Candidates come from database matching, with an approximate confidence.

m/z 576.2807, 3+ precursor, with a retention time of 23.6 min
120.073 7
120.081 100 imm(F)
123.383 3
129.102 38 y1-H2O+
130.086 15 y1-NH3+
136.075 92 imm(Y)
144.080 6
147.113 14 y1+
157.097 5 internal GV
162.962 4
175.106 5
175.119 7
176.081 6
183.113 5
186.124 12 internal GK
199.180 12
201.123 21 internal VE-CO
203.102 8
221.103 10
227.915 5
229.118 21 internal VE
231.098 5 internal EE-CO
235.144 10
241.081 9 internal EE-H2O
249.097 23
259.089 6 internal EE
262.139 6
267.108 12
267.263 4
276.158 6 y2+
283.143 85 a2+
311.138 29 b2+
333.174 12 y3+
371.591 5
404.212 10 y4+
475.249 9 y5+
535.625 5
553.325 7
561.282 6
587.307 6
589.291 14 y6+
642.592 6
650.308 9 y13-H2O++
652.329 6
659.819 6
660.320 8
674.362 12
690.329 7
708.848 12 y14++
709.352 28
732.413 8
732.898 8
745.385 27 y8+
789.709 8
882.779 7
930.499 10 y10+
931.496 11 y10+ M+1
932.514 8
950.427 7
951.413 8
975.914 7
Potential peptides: {"FYVEEEGKGVNAAGEK": 0.99}
Molecular formula: C76H115N19O27
Theoretical neutral mass: 1725.8210 Da
Precursor error: -0.4 ppm
Cleavages seen: 9 of 15
Protein's organism: Diaphorina citri

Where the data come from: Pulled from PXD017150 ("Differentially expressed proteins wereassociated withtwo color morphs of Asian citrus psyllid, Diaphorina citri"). The sample under study is from Diaphorina citri. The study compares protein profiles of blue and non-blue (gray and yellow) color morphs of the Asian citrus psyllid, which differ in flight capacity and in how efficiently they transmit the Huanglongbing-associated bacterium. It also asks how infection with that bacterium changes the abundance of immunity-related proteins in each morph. The enzyme used for digestion was trypsin. These spectra were measured on Q Exactive.